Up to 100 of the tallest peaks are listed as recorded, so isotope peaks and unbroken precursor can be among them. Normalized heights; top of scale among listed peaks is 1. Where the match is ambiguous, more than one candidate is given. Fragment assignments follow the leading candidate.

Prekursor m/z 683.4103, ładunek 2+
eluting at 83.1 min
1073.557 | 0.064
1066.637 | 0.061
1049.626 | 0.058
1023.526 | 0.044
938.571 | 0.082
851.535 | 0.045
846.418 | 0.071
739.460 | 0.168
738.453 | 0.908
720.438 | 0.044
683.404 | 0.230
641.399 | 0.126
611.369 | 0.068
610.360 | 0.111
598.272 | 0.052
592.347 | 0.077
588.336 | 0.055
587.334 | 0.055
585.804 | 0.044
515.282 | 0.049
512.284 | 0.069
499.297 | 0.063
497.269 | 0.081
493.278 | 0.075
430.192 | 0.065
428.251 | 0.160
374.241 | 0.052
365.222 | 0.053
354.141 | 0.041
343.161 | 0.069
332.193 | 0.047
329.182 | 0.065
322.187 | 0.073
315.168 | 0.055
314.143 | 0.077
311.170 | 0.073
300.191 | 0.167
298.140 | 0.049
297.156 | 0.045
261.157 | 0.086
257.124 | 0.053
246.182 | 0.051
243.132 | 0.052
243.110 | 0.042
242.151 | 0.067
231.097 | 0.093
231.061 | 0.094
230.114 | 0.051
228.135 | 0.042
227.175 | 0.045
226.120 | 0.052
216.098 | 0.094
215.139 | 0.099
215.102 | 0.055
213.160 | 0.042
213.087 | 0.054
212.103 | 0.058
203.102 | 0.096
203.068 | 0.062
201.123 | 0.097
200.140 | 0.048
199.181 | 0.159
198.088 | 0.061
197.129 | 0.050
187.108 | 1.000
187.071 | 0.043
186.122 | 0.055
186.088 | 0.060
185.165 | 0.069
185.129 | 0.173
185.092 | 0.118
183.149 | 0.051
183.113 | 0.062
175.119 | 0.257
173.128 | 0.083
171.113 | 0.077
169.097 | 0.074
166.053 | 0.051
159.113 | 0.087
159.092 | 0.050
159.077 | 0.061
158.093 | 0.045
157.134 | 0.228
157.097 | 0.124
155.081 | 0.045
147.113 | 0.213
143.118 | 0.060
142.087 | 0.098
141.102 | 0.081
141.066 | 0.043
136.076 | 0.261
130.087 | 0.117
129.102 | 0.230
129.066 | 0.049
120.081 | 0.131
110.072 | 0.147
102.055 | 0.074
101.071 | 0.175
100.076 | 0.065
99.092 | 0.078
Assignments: 147.113 (y1 +K); 246.182 (y2 +V); 374.241 (y3 +Q); 641.399 (y6 +PGI); 738.453 (y7 +P); 851.535 (y8 +L); 938.571 (y9 +S); 1066.637 (y10 +Q); 300.191 (b2 +LK[+58.0055]); 428.251 (b3 +Q); 515.282 (b4 +S); 610.360 (b11^2); 129.102 (y1-H2O); 130.087 (y1-NH3); 497.269 (b4-H2O); 311.170 (QSL-H2O internal); 329.182 (QSL internal); 365.222 (LPPG internal); 493.278 (PPGIQ internal); 592.347 (PPGIQV internal); 101.071 (Imm-Q); 739.460 (y7+i)
ID: LK[+58.0055]QSLPPGIQVK
Estimated probability: 0.75
Precursor neutral mass: 1364.806 Da

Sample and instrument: The study covers Caenorhabditis elegans and Homo sapiens. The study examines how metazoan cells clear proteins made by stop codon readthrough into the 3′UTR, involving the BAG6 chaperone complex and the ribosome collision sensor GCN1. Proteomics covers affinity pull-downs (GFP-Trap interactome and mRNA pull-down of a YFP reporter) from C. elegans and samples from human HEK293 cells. The proteins had been digested by trypsin. Spectra were acquired by HCD fragmentation; the instrument was Q Exactive HF.